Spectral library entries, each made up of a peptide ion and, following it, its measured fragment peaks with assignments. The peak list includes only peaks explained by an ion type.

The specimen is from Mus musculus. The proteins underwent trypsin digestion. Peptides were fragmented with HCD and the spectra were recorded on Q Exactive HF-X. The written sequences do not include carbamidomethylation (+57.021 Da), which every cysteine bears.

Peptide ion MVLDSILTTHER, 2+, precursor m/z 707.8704
203.121 100 a2
231.117 79 b2
756.401 58 y6
956.522 57 y8
175.119 53 y1
1071.539 46 y9
110.072 46 immonium H
643.313 43 y5
1184.622 41 y10
104.053 34 immonium M
592.815 23 y10^2
869.477 21 y7
102.055 17 immonium E
Match confidence: secure, 99%